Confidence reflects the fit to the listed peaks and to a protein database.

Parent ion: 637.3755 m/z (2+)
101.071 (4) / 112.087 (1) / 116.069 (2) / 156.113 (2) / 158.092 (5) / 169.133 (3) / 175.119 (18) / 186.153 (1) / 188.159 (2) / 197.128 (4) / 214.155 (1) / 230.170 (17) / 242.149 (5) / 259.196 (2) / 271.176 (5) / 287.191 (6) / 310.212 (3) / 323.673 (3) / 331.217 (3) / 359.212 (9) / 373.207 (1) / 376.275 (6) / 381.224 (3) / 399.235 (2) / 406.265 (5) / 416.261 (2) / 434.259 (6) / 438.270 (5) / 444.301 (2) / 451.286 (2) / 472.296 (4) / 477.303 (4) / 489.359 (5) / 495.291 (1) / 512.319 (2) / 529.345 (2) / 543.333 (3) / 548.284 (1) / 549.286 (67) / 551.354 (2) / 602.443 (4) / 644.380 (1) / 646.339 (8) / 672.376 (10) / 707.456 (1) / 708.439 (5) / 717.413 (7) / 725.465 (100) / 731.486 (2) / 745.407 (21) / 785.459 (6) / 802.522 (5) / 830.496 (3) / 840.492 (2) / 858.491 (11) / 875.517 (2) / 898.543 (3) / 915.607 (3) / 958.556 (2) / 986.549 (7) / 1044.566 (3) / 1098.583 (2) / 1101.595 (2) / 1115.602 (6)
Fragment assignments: {"175.119": "y(1) +R", "416.261": "y(3) +QI", "529.345": "y(4) +L", "725.465": "y(6) +PV", "840.492": "y(7) +D", "287.191": "b(1) +(tmt)-G", "434.259": "b(2) +F", "549.286": "b(3) +D", "646.339": "b(4) +P", "745.407": "b(5) +V", "858.491": "b(6) +L", "986.549": "b(7) +Q", "158.092": "y(1)-NH3", "271.176": "y(2)-NH3", "399.235": "y(3)-NH3", "512.319": "y(4)-NH3", "708.439": "y(6)-NH3", "259.196": "a(1)", "406.265": "a(2)", "717.413": "a(5)", "830.496": "a(6)", "958.556": "a(7)", "169.133": "internal PV-CO", "197.128": "internal PV", "214.155": "internal LQ-CO", "242.149": "internal LQ", "310.212": "internal PVL", "438.270": "internal PVLQ", "551.354": "internal PVLQI", "101.071": "immonium Q", "112.087": "immonium R-NH3", "230.170": "tag ion"}
Candidates:
- (tmt)-GFDPVLQIR, probability 99%
Chemical formula: C56[13C]4H97N14[15N]O15
Explained intensity: 76%
Bonds covered: 8 of 8
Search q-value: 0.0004
Precursor neutral mass: 1272.736 Da
Order not fixed by the main ion series: none

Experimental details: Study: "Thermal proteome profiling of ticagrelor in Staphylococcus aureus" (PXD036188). The sample was sourced from Staphylococcus aureus. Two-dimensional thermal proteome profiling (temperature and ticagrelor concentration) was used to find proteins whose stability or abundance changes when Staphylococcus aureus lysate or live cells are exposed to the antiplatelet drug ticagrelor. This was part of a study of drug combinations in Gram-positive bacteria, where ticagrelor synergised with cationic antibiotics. The protease here was trypsin. Note that the instrument was Q Exactive.